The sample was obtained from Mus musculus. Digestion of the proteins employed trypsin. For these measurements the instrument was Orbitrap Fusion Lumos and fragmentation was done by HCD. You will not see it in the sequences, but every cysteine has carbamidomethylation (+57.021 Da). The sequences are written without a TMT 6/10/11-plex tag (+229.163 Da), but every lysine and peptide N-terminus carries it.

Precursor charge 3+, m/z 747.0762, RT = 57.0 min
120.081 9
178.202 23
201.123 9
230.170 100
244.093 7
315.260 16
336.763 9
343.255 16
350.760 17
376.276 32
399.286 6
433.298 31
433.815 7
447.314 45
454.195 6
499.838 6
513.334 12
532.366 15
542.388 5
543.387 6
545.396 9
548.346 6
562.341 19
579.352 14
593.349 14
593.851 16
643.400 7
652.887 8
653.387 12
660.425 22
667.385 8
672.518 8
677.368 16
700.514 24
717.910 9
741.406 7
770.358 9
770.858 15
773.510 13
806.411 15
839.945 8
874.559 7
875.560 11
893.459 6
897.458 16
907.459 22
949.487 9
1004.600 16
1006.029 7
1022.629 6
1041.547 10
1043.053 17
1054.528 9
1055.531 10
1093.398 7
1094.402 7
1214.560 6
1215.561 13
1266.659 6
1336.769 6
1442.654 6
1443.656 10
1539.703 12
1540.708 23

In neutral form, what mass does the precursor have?
The m/z less the proton mass (1.00728), all multiplied by 3, is 2238.207 Da.

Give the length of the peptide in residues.
It has 13 residues.

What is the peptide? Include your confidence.
IKPPMCFTEDDAK [0.99]

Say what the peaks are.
{"intact tag": 230.170, "y2": 447.314, "y1": 376.276, "b2": 700.514, "y6": 907.459, "y3": 562.341, "b2++": 350.760, "b1": 343.255, "a1": 315.260, "y4": 677.368, "b6++ M+1": 593.851, "y5": 806.411, "y11++ M+1": 770.858, "b6++": 593.349, "b5++": 513.334, "y11": 1539.703, "y7 M+1": 1055.531, "y10 M+1": 1443.656, "y7": 1054.528, "y11++": 770.358, "imm F": 120.081, "a2": 672.518, "p-NH3+++": 741.406, "b3++": 399.286, "y10": 1442.654, "y8": 1214.560}

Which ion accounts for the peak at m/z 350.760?
m/z 350.760, ion b2++, the first 2 residues (IK), charge 2+.

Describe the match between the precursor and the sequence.
The calculated m/z comes out at 747.0738, for an error of +3.2 ppm.